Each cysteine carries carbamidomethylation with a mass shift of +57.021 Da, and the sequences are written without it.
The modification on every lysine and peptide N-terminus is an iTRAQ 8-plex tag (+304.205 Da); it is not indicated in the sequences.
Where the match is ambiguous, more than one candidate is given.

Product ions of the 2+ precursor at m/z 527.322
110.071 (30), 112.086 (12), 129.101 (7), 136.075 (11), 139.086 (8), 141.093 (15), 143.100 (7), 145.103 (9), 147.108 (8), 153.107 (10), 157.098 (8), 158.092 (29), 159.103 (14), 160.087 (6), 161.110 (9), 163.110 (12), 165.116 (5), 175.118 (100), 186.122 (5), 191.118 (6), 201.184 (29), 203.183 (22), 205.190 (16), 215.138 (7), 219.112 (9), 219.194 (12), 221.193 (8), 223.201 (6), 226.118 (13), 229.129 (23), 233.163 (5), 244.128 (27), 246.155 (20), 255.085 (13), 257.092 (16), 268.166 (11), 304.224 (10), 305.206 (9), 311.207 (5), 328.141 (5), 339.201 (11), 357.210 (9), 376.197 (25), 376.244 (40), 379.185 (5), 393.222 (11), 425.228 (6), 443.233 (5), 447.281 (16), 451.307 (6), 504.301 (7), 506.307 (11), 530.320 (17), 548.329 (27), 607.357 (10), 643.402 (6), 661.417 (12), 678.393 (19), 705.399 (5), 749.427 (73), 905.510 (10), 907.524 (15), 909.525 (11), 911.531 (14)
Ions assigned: 112.086 Imm-R-NH3; 158.092 y1-NH3; 175.118 y1; 229.129 y2-NH3; 246.155 y2; 376.197 y3-NH3; 376.244 b1; 393.222 y3; 447.281 b2; 506.307 y4; 530.320 b3-H2O; 548.329 b3; 607.357 y5; 643.402 b4-H2O; 661.417 b4; 678.393 y6
Best match: AATLFAR
Probability: 0.99
Other candidates: -
Calculated monoisotopic mass: 1052.6285 Da
Intensity explained: 40%
Bonds covered: 6 of 6
Observed mass: 1052.629 Da

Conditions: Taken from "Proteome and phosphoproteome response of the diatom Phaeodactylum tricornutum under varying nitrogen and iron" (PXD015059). The sample is from Phaeodactylum tricornutum. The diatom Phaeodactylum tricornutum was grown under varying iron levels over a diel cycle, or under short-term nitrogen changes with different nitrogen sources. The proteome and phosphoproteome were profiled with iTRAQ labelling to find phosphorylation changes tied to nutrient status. Sample details: material: cells. Protease for the digest: trypsin. The instrument in this experiment was LTQ Orbitrap Velos.